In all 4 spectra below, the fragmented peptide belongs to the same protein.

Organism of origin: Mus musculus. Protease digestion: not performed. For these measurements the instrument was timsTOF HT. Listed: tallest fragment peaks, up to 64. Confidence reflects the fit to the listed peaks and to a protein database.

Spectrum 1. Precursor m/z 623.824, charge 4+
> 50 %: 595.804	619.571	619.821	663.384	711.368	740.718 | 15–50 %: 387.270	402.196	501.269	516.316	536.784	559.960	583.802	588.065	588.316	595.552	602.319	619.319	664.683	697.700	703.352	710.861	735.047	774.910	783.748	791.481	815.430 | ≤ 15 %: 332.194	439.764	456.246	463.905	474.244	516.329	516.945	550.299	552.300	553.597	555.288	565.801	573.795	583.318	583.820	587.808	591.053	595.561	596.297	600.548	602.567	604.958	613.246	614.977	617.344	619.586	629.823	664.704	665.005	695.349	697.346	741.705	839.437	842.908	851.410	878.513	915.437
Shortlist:
1) SGKEVKGEEKGENQNSKFEVRL (confidence 0.99)
What each peak is: {"y5(2+)": 332.19, "y3": 387.27, "b4": 402.20, "y7(2+)": 439.76, "y12(3+)": 474.24, "b5": 501.27, "y4": 516.32, "y13(3+)": 516.95, "b10(2+)": 536.78, "y9-17(2+)": 552.30, "y14(3+)": 559.96, "precursor-18(4+)": 619.32, "precursor-17(4+)": 619.57, "precursor-17(4+) iso1": 619.82, "b12(2+)": 629.82, "y5": 663.38, "y17(3+)": 664.68, "y18(3+)": 697.70, "y12(2+)": 710.86, "y12(2+) iso1": 711.37, "y19(3+)": 740.72, "y13(2+)": 774.91, "y6": 791.48, "b8": 815.43, "y14(2+)": 839.44, "b16-17(2+)": 842.91, "b16(2+)": 851.41, "y7": 878.51, "b17(2+)": 915.44}

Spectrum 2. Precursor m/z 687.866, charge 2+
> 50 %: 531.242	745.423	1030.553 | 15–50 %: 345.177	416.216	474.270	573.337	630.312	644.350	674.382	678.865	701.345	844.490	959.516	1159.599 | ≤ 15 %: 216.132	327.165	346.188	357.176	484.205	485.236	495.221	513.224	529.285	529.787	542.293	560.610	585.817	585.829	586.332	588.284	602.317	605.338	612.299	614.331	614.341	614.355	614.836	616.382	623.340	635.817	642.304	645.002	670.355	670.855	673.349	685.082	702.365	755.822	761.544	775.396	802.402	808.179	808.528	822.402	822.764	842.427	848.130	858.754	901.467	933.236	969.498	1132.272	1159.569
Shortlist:
1) SKEADVATVRLGE (confidence 0.99)
What each peak is: {"b2": 216.13, "b3-18": 327.17, "b3": 345.18, "int(ADVA)": 357.18, "b4": 416.22, "y4": 474.27, "b10(2+)": 529.29, "b5": 531.24, "y5": 573.34, "b11(2+)": 585.83, "b11(2+) iso1": 586.33, "a6": 602.32, "b12-18(2+)": 605.34, "b6-18": 612.30, "b12(2+)": 614.34, "b6": 630.31, "y12(2+)": 644.35, "a7": 673.35, "y6": 674.38, "precursor-18(2+)": 678.87, "b7": 701.35, "y7": 745.42, "b8": 802.40, "y8": 844.49, "b9": 901.47, "y9": 959.52, "y10": 1030.55, "y11": 1159.60}

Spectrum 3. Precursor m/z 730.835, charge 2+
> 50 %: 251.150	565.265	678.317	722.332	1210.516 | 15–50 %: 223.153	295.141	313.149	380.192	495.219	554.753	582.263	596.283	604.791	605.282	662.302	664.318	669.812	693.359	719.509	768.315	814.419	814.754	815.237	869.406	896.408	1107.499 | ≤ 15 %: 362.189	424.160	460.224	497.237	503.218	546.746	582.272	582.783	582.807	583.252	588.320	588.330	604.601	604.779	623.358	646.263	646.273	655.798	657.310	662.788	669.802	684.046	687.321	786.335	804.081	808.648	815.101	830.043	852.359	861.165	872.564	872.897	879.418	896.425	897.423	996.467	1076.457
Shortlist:
1) HIEDSGEKPNTFS (confidence 0.99)
What each peak is: {"a2": 223.15, "b2": 251.15, "int(PNT-18)": 295.14, "int(PNT)": 313.15, "b3-18": 362.19, "b3": 380.19, "b4": 495.22, "b9(2+)": 497.24, "y5": 565.27, "b5": 582.26, "b11(2+)": 604.78, "y12(2+)": 662.30, "b12-17(2+)": 669.80, "b12(2+)": 678.32, "y6": 693.36, "precursor-17(2+)": 722.33, "b7": 768.32, "y8": 879.42, "b8": 896.41, "b10": 1107.50, "y11": 1210.52}

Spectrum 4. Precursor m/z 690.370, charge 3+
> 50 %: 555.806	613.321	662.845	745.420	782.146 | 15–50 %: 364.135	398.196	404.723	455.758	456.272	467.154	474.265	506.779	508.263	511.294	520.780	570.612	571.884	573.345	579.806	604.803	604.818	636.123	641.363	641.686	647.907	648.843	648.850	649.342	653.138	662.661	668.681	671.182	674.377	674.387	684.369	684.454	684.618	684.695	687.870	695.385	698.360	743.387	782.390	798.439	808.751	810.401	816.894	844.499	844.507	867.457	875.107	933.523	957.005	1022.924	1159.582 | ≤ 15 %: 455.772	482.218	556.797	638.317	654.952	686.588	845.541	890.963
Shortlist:
1) RPSPKESKEADVATVRLGE (confidence 0.99)
What each peak is: {"b8(2+)": 455.76, "y4": 474.27, "y10-18(2+)": 506.78, "b10(2+)": 555.81, "y5": 573.35, "b11-17(2+)": 604.80, "b11(2+)": 613.32, "b12(2+)": 662.85, "y6": 674.39, "precursor-18(3+)": 684.37, "precursor-17(3+)": 684.70, "y13(2+)": 687.87, "b6": 695.39, "b13(2+)": 698.36, "y14-18(2+)": 743.39, "y7": 745.42, "y8": 844.50, "b16-18(2+)": 867.46, "y18(2+)": 957.01, "y11": 1159.58}

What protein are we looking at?
Secretogranin-1 (Chgb, P16014).

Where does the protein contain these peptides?
SGKEVKGEEKGENQNSKFEVRL (64-85), HIEDSGEKPNTFS (186-198), RPSPKESKEADVATVRLGE (312-330), SKEADVATVRLGE (318-330).

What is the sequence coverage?
8% (54 of 677 residues).